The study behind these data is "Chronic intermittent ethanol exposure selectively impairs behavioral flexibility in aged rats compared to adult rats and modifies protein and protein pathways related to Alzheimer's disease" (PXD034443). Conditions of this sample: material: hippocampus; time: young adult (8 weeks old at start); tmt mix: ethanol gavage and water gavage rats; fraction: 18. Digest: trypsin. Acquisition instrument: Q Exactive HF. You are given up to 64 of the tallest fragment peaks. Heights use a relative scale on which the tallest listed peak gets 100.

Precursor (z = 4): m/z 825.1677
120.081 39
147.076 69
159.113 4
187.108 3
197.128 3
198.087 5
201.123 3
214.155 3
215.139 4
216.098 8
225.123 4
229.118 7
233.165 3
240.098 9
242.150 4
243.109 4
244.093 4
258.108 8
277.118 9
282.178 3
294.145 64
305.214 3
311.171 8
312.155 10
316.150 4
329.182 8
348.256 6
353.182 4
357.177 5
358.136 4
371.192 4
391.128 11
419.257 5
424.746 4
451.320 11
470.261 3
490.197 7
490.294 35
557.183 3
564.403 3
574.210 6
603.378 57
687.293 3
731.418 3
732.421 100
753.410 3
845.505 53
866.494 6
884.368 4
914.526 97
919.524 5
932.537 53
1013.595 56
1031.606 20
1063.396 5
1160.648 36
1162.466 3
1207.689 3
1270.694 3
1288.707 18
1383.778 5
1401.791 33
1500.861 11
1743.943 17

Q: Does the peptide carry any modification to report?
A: Yes, as follows: a TMTpro tag on the N-terminus and oxidation on M14.

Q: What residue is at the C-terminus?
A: It is glutamine (Q).

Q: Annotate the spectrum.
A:
| m/z | ion |
|---|---|
| 147.076 | y1 |
| 294.145 | y2 |
| 419.257 | b1 |
| 490.294 | b2 |
| 603.378 | b3 |
| 732.421 | b4 |
| 845.505 | b5 |
| 932.537 | b6 |
| 1031.606 | b7 |
| 1160.648 | b8 |
| 1288.707 | b9 |
| 1401.791 | b10 |
| 1500.861 | b11 |
| 1743.943 | b13 |
| 277.118 | y2-NH3 |
| 914.526 | b6-H2O |
| 1013.595 | b7-H2O |
| 1270.694 | b9-H2O |
| 1383.778 | b10-H2O |
| 159.113 | internal-SV-CO |
| 187.108 | internal-SV |
| 197.128 | internal-TL-H2O |
| 198.087 | internal-NT-H2O |
| 201.123 | internal-LS |
| 214.155 | internal-QL-CO |
| 215.139 | internal-TL |
| 216.098 | internal-NT |
| 229.118 | internal-VE |
| 240.098 | internal-EQ-H2O |
| 242.150 | internal-QL |
| 243.109 | internal-NQ |
| 244.093 | internal-NE |
| 258.108 | internal-EQ |
| 311.171 | internal-INT-H2O |
| 316.150 | internal-SVE |
| 329.182 | internal-INT |
| 353.182 | internal-EQL-H2O |
| 357.177 | internal-VEQ |
| 358.136 | internal-DNQ |
| 371.192 | internal-EQL |
| 391.128 | internal-NEM[+15.9949] |
| 470.261 | internal-VEQL |
| 490.197 | internal-VNEM[+15.9949] |
| 120.081 | imm F |
| 305.214 | whole tag |

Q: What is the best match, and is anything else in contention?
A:
#1 [+304.2071]-NAIELSVEQLVNEM[+15.9949]VSEDNQINTLFQ | confident

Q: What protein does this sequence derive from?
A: A-kinase anchor protein 5 (Akap5, P24587), residues 689 to 714.

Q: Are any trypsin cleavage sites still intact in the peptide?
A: No missed cleavages.

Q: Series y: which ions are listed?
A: y1 and y2.

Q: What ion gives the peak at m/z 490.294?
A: m/z 490.294 is assigned as b2, that is, the first 2 residues (NA), charge 1+.